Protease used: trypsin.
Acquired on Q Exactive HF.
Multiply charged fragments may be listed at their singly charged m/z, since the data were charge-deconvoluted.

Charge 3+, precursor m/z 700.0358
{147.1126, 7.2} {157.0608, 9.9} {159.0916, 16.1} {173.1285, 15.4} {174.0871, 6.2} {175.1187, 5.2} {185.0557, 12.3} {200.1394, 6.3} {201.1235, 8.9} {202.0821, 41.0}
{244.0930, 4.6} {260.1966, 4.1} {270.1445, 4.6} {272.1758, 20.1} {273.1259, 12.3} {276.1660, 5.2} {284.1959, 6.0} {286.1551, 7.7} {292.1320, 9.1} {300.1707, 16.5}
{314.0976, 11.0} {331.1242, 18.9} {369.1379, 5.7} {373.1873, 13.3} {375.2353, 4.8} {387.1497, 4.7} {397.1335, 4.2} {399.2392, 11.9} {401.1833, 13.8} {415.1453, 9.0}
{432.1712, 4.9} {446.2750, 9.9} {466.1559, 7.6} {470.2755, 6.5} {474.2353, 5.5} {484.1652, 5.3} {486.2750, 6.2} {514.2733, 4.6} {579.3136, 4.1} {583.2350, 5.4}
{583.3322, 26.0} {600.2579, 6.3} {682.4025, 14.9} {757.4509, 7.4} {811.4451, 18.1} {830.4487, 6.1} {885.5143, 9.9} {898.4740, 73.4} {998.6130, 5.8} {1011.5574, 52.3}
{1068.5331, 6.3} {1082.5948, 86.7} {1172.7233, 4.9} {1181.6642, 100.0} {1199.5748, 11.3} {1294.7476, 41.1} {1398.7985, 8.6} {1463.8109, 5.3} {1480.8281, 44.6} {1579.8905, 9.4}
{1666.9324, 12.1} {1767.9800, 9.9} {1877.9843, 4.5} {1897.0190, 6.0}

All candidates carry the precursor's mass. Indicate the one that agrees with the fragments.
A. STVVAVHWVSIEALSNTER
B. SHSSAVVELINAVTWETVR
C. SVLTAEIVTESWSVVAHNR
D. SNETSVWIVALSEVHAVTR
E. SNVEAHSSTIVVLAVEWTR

D
The b and y ions that match come to 1 for A, 2 for B, 1 for C, 20 for D and 4 for E.

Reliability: 0.99
Peaks accounted for: Imm-W = 159.0916, int(LS-CO) = 173.1285, a2 = 174.0871, y1 = 175.1187, b2-NH3 = 185.0557, int(LS) = 201.1235, b2 = 202.0821, int(NE) = 244.0930, int(WI-CO) = 272.1758, y2 = 276.1660, int(IVA) = 284.1959, int(VW) = 286.1551, int(WI) = 300.1707, b3-NH3 = 314.0976, b3 = 331.1242, int(SVW) = 373.1873, y3 = 375.2353, int(VWI) = 399.2392, b4-NH3 = 415.1453, b4 = 432.1712, y4 = 446.2750, int(WIVA) = 470.2755, int(TSVW) = 474.2353, int(SVWI) = 486.2750, y5 = 583.3322, b6-H2O = 600.2579, y6 = 682.4025, y7 = 811.4451, y8 = 898.4740, y9 = 1011.5574, y10 = 1082.5948, y11 = 1181.6642, y12 = 1294.7476, y13-NH3 = 1463.8109, y13 = 1480.8281, y14 = 1579.8905, y15 = 1666.9324, y16 = 1767.9800, y17 = 1897.0190